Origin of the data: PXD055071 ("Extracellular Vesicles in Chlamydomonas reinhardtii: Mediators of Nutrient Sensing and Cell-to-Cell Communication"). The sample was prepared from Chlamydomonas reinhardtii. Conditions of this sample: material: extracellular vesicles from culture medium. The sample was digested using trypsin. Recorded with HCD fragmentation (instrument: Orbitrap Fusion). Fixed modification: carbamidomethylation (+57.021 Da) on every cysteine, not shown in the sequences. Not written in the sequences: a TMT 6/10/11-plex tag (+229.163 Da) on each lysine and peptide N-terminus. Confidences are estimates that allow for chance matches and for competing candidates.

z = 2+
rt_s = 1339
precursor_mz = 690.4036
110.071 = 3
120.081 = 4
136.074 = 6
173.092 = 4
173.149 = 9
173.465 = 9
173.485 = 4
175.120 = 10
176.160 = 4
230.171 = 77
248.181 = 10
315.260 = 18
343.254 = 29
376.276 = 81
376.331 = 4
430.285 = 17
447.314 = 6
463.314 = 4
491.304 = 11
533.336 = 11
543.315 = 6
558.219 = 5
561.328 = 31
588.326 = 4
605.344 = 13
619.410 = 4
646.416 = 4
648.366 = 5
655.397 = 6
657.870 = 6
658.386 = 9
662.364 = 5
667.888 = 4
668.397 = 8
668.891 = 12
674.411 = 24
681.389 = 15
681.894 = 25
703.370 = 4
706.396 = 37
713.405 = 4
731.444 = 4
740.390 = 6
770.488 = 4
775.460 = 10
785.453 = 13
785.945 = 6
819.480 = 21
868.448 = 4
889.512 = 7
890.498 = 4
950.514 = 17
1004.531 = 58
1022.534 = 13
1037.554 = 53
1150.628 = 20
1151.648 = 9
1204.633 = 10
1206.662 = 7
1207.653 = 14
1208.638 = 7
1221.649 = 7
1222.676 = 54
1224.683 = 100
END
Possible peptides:
* LSMITNDK (prob. 0.99)
Modified residues: only the fixed ones
Elemental formula: C54[13C]8H108N12[15N]2O18S
Mass error: +2.2 ppm
Explained intensity: 57%
From protein: Chitinase (CHLRE_10g458350v5, A0A2K3DBP7)
Residues: 7333-7340
Organism: Chlamydomonas reinhardtii
Precursor neutral mass: 1378.793 Da
Peak labels: 230.171: intact tag, 315.260: a(1), 343.254: b(1), 376.276: y(1), 430.285: b(2), 491.304: y(2), 533.336: a(3), 543.315: b(3)-H2O, 561.328: b(3), 588.326: y(3)-NH3, 605.344: y(3), 646.416: a(4), 674.411: b(4), 681.389: parent-H2O^2+, 681.894: parent-NH3^2+, 706.396: y(4), 775.460: b(5), 819.480: y(5), 889.512: b(6), 950.514: y(6), 1004.531: b(7), 1037.554: y(7)